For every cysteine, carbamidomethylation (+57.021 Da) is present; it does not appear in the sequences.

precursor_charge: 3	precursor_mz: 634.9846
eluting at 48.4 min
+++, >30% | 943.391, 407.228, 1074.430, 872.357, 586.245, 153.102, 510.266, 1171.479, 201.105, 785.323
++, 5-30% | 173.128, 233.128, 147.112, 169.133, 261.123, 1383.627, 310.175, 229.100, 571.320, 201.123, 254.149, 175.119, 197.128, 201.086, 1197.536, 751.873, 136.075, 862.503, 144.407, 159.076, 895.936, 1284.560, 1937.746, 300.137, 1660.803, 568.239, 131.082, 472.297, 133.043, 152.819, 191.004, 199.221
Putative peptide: LSAECQSAGHSGVLVPYK
Assignment confidence: fairly high
Mods: only the fixed ones | Chemical formula: C82H131N23O27S | Error: +0.7 ppm | Share of listed intensity explained: 26% | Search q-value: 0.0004 | From protein: Dehydrogenase/reductase SDR family member 11 (LOC115595683, A0A671TDC0) | Protein positions: 46-63 | Organism: Sparus aurata
Assignments: y1 at 147.112; y2 at 310.175; y3 at 407.228; y8 at 862.503; y14++ at 751.873; b2 at 201.123; b13 at 1284.560; b3-H2O at 254.149; a2 at 173.128; imm. C(cam) at 133.043; imm. Y at 136.075

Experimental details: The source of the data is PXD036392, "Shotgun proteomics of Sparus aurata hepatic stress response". Organism of origin: Sparus aurata. Recorded for this sample: material: liver; trial: net handling; time: 45 days. Protease for the digest: trypsin. The instrument was Q Exactive.